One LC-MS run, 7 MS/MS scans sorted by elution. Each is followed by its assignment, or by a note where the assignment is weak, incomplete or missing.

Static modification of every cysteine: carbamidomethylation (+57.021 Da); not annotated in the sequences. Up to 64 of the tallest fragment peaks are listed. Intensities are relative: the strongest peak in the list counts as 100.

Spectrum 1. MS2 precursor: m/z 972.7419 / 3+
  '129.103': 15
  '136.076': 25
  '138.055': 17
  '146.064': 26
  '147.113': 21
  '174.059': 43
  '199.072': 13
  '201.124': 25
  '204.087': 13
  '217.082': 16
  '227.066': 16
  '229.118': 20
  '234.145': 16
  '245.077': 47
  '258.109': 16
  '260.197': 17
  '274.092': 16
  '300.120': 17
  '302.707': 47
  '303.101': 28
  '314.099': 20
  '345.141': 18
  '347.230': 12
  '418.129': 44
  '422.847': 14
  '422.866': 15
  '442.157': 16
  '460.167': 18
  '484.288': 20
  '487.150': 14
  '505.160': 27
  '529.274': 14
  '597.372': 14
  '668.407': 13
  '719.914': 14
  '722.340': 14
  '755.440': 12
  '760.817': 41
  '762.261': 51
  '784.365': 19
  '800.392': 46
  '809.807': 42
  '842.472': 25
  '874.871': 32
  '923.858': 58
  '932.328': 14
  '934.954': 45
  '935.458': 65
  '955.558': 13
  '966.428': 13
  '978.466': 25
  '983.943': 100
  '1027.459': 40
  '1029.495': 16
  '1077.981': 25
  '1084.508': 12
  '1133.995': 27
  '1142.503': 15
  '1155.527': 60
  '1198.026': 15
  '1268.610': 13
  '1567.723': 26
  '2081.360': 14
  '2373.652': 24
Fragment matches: 147.113 is y1 +K | 234.145 is y2 +S | 347.230 is y3 +L | 484.288 is y4 +H | 597.372 is y5 +L | 668.407 is y6 +A | 755.440 is y7 +S | 842.472 is y8 +S | 955.558 is y9 +L | 983.943 is y18²⁺ | 1027.459 is y19²⁺ +S | 1077.981 is y20²⁺ +T | 1142.503 is y21²⁺ +E | 174.059 is b1 +[+42.0106]-M | 303.101 is b2 +E | 418.129 is b3 +D | 505.160 is b4 +S | 762.261 is b6 +QE | 129.103 is y1-H2O | 934.954 is y18-H3PO4²⁺ | 978.466 is y19-H3PO4²⁺ | 1133.995 is y21-NH3²⁺ | 1198.026 is y22-NH3²⁺ | 487.150 is b4-H2O | 932.328 is b8-H2O | 146.064 is a1 | 201.124 is internal-LS | 217.082 is internal-ED-CO | 227.066 is internal-ED-H2O | 245.077 is internal-ED | 258.109 is internal-QE | 345.141 is internal-SQE | 460.167 is internal-EDSQ | 935.458 is y18-H3PO4²⁺+i
Likeliest peptide: [+42.0106]-MEDSQETSPSSNNSS[+79.9663]EELSSALHLSK (45%) or [+42.0106]-MEDSQETSPSSNNS[+79.9663]SEELSSALHLSK (30%) or [+42.0106]-MEDSQETSPSS[+79.9663]NNSSEELSSALHLSK (15%) or [+42.0106]-MEDSQETSPS[+79.9663]SNNSSEELSSALHLSK (5%)
The doubt is over which residue is modified.

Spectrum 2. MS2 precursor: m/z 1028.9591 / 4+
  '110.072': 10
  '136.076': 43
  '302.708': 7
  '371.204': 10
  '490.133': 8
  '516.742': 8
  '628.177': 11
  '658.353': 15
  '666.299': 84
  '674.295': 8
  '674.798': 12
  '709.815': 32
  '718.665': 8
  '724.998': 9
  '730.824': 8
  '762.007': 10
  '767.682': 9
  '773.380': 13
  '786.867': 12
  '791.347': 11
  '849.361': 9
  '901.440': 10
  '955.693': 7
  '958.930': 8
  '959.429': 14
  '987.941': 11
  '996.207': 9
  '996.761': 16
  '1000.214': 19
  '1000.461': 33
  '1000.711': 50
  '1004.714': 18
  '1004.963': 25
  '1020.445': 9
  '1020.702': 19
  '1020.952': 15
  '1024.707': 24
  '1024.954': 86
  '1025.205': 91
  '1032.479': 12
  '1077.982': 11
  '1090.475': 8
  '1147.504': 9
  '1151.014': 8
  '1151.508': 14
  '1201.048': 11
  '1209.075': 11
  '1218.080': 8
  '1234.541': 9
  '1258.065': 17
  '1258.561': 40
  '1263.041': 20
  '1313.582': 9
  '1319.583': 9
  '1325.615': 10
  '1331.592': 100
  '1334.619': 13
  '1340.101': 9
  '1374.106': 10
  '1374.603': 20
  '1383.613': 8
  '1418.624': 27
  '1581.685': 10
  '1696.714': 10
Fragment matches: 371.204 is y3 +SHK | 658.353 is y6 +SSL | 773.380 is y7 +D | 901.440 is y8 +Q | 1032.479 is y9 +M | 516.742 is y9²⁺ | 1147.504 is y10 +D | 1234.541 is y11 +S | 1331.592 is y12 +P | 666.299 is y12²⁺ | 1418.624 is y13 +S | 709.815 is y13²⁺ | 1581.685 is y14 +Y | 791.347 is y14²⁺ | 1696.714 is y15 +D | 1090.475 is y20²⁺ | 1313.582 is y12-H2O | 490.133 is b4-H2O | 628.177 is b5-NH3 | 786.867 is b15-NH3²⁺ | 958.930 is b18-NH3²⁺ | 1151.014 is b22-NH3²⁺ | 1258.065 is b24-NH3²⁺ | 1024.707 is precursor-NH3⁴⁺ | 110.072 is imm. H | 136.076 is imm. Y | 959.429 is b18-NH3²⁺+i | 1024.954 is precursor-NH3⁴⁺+i | 1025.205 is precursor-NH3⁴⁺+2i | 1151.508 is b22-NH3²⁺+i | 1258.561 is b24-NH3²⁺+i
Likeliest peptide: QS[+79.9663]PDHPTVGAGVLHITENGPTEVDYSPSDMQDSSLSHK (90%)

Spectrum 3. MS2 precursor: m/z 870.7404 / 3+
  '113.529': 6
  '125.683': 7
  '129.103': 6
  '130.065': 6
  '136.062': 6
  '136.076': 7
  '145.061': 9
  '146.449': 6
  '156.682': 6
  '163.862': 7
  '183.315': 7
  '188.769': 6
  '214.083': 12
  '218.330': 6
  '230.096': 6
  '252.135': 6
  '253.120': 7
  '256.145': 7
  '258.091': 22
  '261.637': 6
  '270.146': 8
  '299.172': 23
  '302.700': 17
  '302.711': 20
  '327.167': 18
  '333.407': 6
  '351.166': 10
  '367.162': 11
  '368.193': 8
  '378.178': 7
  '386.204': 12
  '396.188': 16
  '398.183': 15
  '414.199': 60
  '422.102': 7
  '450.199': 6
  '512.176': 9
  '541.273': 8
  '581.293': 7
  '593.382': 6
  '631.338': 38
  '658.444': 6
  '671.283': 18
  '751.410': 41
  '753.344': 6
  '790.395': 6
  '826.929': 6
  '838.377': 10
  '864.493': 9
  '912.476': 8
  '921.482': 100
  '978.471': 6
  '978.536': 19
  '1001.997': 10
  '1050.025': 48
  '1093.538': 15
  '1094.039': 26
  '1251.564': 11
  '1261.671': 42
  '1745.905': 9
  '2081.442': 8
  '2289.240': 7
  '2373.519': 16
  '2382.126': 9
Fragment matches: 541.273 is y4 | 751.410 is y6 +PL | 864.493 is y7 +L | 978.536 is y8 +N | 1261.671 is y10 +PW | 631.338 is y10²⁺ | 921.482 is y16²⁺ | 1050.025 is y18²⁺ +PC | 1093.538 is y19²⁺ +S | 145.061 is b2 +SG | 512.176 is b5 +S[+79.9663]LS | 129.103 is y1-H2O | 386.204 is y3-H2O | 912.476 is y16-H2O²⁺ | 214.083 is b3-H3PO4 | 327.167 is b4-H3PO4 | 414.199 is b5-H3PO4 | 671.283 is b7-H3PO4 | 1251.564 is b13-H3PO4 | 230.096 is internal-PC-CO | 252.135 is internal-PPG | 258.091 is internal-PC | 367.162 is internal-PPGD | 398.183 is internal-PWN | 581.293 is internal-PPGDTL | 1094.039 is y19²⁺+i
Likeliest peptide: SGS[+79.9663]LSPCPPGDTLPWNLPLHEQK (70%) or S[+79.9663]GSLSPCPPGDTLPWNLPLHEQK (15%)
The doubt is over which residue is modified.

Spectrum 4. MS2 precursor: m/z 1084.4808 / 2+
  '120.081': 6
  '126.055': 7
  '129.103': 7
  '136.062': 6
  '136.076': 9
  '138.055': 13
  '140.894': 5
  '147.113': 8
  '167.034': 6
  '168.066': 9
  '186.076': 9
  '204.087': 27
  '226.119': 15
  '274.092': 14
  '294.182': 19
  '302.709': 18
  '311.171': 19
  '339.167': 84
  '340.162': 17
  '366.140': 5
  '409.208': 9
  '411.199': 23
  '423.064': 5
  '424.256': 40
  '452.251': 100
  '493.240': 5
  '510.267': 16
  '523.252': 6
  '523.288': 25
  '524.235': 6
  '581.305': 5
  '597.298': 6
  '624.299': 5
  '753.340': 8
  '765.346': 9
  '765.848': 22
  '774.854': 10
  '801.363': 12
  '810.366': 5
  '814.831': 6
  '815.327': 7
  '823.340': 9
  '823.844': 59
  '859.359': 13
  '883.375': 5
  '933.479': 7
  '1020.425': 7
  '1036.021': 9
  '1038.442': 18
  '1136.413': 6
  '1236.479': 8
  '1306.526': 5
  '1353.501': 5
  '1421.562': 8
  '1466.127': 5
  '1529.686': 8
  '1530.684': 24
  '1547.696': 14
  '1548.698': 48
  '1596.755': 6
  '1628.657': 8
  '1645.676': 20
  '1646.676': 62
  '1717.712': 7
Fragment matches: 147.113 is y1 +K | 294.182 is y2 +F | 409.208 is y3 +D | 523.252 is y4 +N | 624.299 is y5 +T | 753.340 is y6 +E | 1136.413 is y9 +S[+79.9663]SE | 1306.526 is y11 +AV | 1645.676 is y14 +PQN | 823.340 is y14²⁺ | 339.167 is b3 +[-17.0265]-QNL | 452.251 is b4 +L | 523.288 is b5 +A | 933.479 is b9 | 129.103 is y1-H2O | 1038.442 is y9-H3PO4 | 1547.696 is y14-H3PO4 | 814.831 is y14-NH3²⁺ | 311.171 is a3 | 424.256 is a4 | 340.162 is internal-PQN | 411.199 is internal-APQN | 510.267 is internal-PQNAV | 120.081 is imm. F | 815.327 is y14-NH3²⁺+i
Likeliest peptide: [-17.0265]-QNLLAPQNAVS[+79.9663]SEETNDFK (65%) or [-17.0265]-QNLLAPQNAVSS[+79.9663]EETNDFK (35%)
The doubt is over which residue is modified.

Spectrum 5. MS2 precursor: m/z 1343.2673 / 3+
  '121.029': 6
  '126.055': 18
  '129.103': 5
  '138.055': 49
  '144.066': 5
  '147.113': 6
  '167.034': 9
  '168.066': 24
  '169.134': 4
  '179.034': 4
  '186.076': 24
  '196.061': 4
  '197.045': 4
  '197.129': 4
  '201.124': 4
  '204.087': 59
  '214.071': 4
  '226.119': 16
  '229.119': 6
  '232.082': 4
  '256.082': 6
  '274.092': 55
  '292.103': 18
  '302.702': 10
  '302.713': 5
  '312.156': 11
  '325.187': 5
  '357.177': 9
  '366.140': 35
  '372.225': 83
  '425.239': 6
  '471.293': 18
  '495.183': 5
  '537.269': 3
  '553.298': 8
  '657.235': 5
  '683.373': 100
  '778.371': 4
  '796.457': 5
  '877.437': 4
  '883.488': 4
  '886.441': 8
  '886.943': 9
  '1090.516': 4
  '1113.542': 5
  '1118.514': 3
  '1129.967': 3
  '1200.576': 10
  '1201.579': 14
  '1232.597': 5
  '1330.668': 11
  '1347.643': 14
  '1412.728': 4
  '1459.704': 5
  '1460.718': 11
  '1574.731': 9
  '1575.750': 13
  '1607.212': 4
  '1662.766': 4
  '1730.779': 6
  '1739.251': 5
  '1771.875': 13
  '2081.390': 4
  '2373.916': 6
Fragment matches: 147.113 is y1 +K | 372.225 is y3 +PQ | 471.293 is y4 +V | 683.373 is y6 +PD | 796.457 is y7 +I | 883.488 is y8 +S | 1113.542 is y10 +DD | 1200.576 is y11 +S | 1347.643 is y12 +F | 1460.718 is y13 +L | 1575.750 is y14 +D | 1771.875 is y16 +PV | 886.441 is y16²⁺ | 229.119 is b2 +VE | 357.177 is b3 +Q | 553.298 is b5 +PV | 1118.514 is b10 | 1330.668 is b12 +LV | 1459.704 is b13 +E | 1574.731 is b14 +D | 129.103 is y1-H2O | 877.437 is y16-H2O²⁺ | 1730.779 is b16-H3PO4 | 201.124 is a2 | 1090.516 is a10 | 169.134 is internal-PV-CO | 197.129 is internal-PV | 226.119 is internal-QP | 312.156 is internal-VPD | 325.187 is internal-QPV | 425.239 is internal-PVDL | 537.269 is internal-PDVPQ | 886.943 is y16²⁺+i | 1201.579 is y11+i
Likeliest peptide: VEQPVPDHSELVEDSS[+79.9663]PDSEPVDLFSDDSIPDVPQK (70%) or VEQPVPDHSELVEDS[+79.9663]SPDSEPVDLFSDDSIPDVPQK (15%) or VEQPVPDHSELVEDSSPDS[+79.9663]EPVDLFSDDSIPDVPQK (10%)
The doubt is over which residue is modified.

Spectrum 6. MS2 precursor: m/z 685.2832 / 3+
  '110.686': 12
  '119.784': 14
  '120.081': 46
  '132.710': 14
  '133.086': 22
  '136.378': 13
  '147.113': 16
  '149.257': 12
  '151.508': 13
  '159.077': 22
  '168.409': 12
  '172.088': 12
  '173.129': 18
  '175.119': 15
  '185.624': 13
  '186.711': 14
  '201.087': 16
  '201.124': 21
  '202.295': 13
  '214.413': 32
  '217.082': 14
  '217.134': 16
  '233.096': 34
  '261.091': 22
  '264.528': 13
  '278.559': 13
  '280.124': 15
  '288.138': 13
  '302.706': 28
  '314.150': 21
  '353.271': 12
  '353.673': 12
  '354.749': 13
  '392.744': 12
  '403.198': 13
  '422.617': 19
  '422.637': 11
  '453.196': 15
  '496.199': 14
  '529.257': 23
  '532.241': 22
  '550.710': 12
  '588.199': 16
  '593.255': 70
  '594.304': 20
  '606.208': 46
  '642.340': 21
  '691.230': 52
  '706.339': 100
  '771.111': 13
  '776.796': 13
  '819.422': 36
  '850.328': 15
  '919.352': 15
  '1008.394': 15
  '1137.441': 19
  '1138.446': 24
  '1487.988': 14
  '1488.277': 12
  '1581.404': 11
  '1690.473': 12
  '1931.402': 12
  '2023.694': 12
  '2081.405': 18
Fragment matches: 175.119 is y1 +R | 453.196 is y3 +MM[+15.9949] | 691.230 is y5 +S[+79.9663]A | 261.091 is b2 +ME | 606.208 is b5 +DTE | 850.328 is b7 +PF | 1008.394 is b9 +SA | 1137.441 is b10 +E | 593.255 is y5-H3PO4 | 706.339 is y6-H3PO4 | 353.673 is y6-H3PO4²⁺ | 819.422 is y7-H3PO4 | 588.199 is b5-H2O | 919.352 is b8-H2O | 233.096 is a2 | 159.077 is internal-SA | 201.087 is internal-AE | 217.082 is internal-DT | 403.198 is internal-PFSA | 532.241 is internal-PFSAE | 120.081 is imm. F | 1138.446 is b10+i
Likeliest peptide: MEDTEPFSAELLS[+79.9663]AMM[+15.9949]R (55%) or MEDTEPFSAELLS[+79.9663]AM[+15.9949]MR (45%)
The doubt is over which residue is modified.

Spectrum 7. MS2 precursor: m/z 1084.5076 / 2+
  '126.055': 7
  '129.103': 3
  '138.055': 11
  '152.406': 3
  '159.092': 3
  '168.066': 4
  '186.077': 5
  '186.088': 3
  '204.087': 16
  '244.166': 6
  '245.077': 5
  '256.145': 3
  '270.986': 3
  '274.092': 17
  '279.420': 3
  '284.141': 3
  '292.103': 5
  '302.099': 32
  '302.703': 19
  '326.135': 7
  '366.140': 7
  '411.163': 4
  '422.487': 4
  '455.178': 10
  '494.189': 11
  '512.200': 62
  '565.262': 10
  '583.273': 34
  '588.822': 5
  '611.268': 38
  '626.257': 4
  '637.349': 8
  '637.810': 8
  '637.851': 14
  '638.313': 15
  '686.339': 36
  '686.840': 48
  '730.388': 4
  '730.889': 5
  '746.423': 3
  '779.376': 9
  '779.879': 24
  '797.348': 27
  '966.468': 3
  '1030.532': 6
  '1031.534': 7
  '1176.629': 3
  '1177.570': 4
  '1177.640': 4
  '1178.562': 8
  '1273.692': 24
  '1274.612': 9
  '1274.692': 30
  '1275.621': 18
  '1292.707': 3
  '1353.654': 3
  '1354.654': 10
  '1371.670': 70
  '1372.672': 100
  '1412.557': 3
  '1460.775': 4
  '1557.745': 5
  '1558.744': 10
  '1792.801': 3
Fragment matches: 244.166 is y2 +PK | 411.163 is y3 +S[+79.9663] | 626.257 is y5 +SQ | 966.468 is y8 +NLL | 1177.570 is y10 +PN | 1274.612 is y11 +P | 637.810 is y11²⁺ | 1371.670 is y12 +P | 686.339 is y12²⁺ | 1557.745 is y13 +W | 779.376 is y13²⁺ | 326.135 is b3 +[-17.0265]-QVD | 455.178 is b4 +E | 512.200 is b5 +G | 611.268 is b6 +V | 797.348 is b7 +W | 129.103 is y1-H2O | 1176.629 is y11-H3PO4 | 588.822 is y11-H3PO4²⁺ | 1273.692 is y12-H3PO4 | 1353.654 is y12-H2O | 1354.654 is y12-NH3 | 637.349 is y12-H3PO4²⁺ | 730.388 is y13-H3PO4²⁺ | 494.189 is b5-H2O | 583.273 is a6 | 245.077 is internal-DE | 256.145 is internal-WP-CO | 284.141 is internal-WP | 302.099 is internal-DEG | 159.092 is imm. W | 686.840 is y12²⁺+i | 730.889 is y13-H3PO4²⁺+i | 1274.692 is y12-H3PO4+i | 1372.672 is y12+i
Likeliest peptide: [-17.0265]-QVDEGVWPPPNNLLSQS[+79.9663]PK (95%)

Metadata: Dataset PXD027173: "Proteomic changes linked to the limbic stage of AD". Sample from Homo sapiens. Conditions of this sample: material: brain tissue, hippocampal formation; clinical group: Alzheimer's disease (Braak stage III-IV); extract: Fe(III)-IMAC phosphopeptide enrichment. The protein sample was treated with trypsin for digestion. Fragmentation was carried out by HCD, with Q Exactive HF as the instrument.